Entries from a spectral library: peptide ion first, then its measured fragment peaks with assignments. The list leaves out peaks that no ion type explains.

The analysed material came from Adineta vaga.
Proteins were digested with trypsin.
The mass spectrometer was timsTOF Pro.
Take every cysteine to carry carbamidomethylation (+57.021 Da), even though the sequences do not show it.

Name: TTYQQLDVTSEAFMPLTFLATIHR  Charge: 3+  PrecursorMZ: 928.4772
420.190	5	int. YQQ
494.226	7	b4
526.311	9	y4
597.347	16	y5
622.284	14	b5
710.431	17	y6
735.368	12	b6
850.392	9	b7
857.500	19	y7
949.462	13	b8
958.547	19	y8
1050.512	12	b9
1071.632	7	y9
1119.531	10	b10-18
1168.686	100	y10
1248.575	16	b11-18
1266.588	8	b11
1299.726	25	y11
1319.608	6	b12-18
1337.626	23	b12
1446.793	10	y12
1517.831	6	y13
1733.908	5	y15
1834.950	17	y16
1934.028	10	y17
2049.043	23	y18
2162.139	23	y19
2290.187	21	y20
2401.212	5	y21-17
2418.242	10	y21
2581.318	15	y22
Certainty: near certain

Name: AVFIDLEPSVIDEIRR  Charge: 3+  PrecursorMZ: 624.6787
261.161	2	int. FI
318.181	6	b3
376.189	6	int. FID
512.275	4	int. PSVID
534.293	4	y9-17^2
556.320	2	y4-17
573.345	8	y4
769.428	2	y13-17^2
801.452	4	y6
1067.582	2	y9-17
1068.587	3	y9-17 13C
1084.615	37	y9
1195.642	8	y10-18
1213.658	16	y10
1326.738	44	y11
1441.768	100	y12
1554.847	46	y13
1683.916	4	y14-18
1701.924	63	y14
Certainty: near certain